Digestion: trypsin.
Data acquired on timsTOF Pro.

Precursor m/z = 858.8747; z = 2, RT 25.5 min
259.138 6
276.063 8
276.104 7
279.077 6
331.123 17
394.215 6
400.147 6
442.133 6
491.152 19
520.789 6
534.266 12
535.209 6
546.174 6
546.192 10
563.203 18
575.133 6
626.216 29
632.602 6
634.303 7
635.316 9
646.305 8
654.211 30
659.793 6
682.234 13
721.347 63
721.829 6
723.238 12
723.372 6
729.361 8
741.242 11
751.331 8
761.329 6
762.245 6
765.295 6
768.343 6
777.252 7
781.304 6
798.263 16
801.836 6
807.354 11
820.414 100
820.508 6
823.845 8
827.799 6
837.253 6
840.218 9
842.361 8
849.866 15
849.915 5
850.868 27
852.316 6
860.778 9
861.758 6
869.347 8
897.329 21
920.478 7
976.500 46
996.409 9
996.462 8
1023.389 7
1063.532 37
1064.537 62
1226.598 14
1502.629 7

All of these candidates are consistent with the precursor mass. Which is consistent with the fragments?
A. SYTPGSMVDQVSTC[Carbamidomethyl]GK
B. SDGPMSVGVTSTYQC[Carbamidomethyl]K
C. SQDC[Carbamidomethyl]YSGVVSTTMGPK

C (SQDC[Carbamidomethyl]YSGVVSTTMGPK).

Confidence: 99%
Ion assignments: 721.347 [y7], 820.414 [y8], 976.500 [y10], 1063.532 [y11], 1226.598 [y12], 751.331 [y14++], 331.123 [b3], 491.152 [b4], 654.211 [b5], 741.242 [b6], 798.263 [b7], 897.329 [b8], 996.409 [b9], 723.238 [b6-H2O], 626.216 [a5], 849.866 [parent-H2O++], 276.063 [int. DC[Carbamidomethyl]]